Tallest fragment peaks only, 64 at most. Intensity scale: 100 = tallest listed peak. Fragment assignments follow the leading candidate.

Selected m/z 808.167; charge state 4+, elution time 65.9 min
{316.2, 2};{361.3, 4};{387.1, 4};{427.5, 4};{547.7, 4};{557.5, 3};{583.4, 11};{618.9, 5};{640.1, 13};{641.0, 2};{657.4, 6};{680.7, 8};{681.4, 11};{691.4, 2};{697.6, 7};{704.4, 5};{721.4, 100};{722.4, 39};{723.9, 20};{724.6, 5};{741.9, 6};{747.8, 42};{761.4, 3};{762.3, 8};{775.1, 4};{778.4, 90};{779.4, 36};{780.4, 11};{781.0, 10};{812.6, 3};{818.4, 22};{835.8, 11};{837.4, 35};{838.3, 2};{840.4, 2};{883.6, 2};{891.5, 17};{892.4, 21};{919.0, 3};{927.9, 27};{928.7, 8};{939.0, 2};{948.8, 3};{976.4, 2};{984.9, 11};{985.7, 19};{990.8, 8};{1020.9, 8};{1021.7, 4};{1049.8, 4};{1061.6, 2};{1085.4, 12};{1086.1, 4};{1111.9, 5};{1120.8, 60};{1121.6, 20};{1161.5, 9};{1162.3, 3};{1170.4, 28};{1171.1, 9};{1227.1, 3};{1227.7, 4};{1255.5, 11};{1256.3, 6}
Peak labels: 721.4 y6; 778.4 y7; 1120.8 b19²⁺; 722.4 y6 iso1; 779.4 y7 iso1; 1170.4 b20²⁺; 927.9 b15²⁺; 892.4 b14²⁺; 891.5 y8; 640.1 b10²⁺; 1085.4 b18²⁺; 1255.5 b22²⁺; 835.8 b13²⁺; 583.4 b9²⁺; 781.0 y15²⁺; 1020.9 b17²⁺; 697.6 b11²⁺; 724.6 y14²⁺; 704.4 y6-NH3; 427.5 b6²⁺; 361.3 y6²⁺; 761.4 y7-NH3; 1061.6 y10
Proposed peptide: [+304.2054]-AAHGVLLQALDEM[+15.9949]LADAEAVLGPPEHNQ (very high, 99%)
Mods: an iTRAQ 8-plex tag on the N-terminus and oxidation on M13
Formula: C133[13C]7H225N38[15N]O46S
Calculated monoisotopic mass: 3228.6392 Da
Precursor neutral mass: 3228.639 Da
Stretches of unproven order: A1-L6, L7-A9, E12-M13, D16-A17, P23-Q28

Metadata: Sample from Rattus rattus. Proteins digested, iTRAQ 8-plex labelled, pooled, fractionated by liquid chromatography (fractions each run separately), analysed by LC-MS/MS on LTQ Orbitrap Velos. The sample: material: INS-1E insulinoma cells; strain: INS-1E. The proteins had been digested by trypsin. For these measurements the instrument was LTQ Orbitrap Velos and fragmentation was done by CID. Expect fragment mass errors of up to 0.5 m/z.